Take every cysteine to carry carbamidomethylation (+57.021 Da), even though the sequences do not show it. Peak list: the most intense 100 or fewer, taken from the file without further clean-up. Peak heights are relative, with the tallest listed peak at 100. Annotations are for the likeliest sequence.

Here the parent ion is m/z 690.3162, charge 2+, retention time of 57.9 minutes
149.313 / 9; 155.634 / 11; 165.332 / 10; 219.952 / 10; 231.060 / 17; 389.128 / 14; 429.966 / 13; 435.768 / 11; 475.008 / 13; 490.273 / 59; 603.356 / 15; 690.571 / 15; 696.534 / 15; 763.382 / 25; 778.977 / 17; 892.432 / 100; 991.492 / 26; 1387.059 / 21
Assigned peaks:
  231.06 b2
  389.13 b4
  490.27 y4
  603.36 y5
  763.38 y6
  892.43 y7
  991.49 y8
Best hit: DDGTVECIPAFR
Probability: 0.99
Modified residues: only the fixed ones | Error: -0.6 ppm | Bonds covered: 6 of 11 | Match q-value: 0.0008 | Measured neutral mass: 1378.618 Da | Stretches of unproven order: G3-T4, P9-R12

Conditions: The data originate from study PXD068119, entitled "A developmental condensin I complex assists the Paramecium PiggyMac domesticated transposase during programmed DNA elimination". Species sampled: Paramecium tetraurelia. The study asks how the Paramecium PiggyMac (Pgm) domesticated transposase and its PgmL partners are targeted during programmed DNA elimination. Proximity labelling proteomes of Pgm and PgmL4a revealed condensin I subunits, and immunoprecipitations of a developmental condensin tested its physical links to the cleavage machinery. enzyme=trypsin. The instrument used was timsTOF Pro 2.